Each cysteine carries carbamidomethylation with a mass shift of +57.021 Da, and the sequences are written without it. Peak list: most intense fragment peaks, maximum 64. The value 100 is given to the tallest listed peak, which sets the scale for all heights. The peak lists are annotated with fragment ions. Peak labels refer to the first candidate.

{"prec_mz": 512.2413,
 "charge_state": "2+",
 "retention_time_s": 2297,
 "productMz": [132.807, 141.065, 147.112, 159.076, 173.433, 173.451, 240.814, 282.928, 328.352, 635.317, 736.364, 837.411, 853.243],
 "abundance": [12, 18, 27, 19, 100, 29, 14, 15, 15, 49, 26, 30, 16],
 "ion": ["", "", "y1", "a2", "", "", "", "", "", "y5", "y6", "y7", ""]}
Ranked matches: {"ADTTSQSWK": "secure, 99%"}
Mods: none
Elemental formula: C43H66N12O17
Error: +1.1 ppm
Share of listed intensity explained: 41%
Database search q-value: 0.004
Organism: Mus musculus
Precursor neutral mass: 1022.468 Da
Order taken from the database: A1-D2, S5-W8

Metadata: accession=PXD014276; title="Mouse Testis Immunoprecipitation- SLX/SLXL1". Biological source: Mus musculus. Sample conditions: material: testis lysate; treatment: SLX/SLXL1 antibody immunoprecipitation. The protease used was trypsin. Acquired with HCD fragmentation.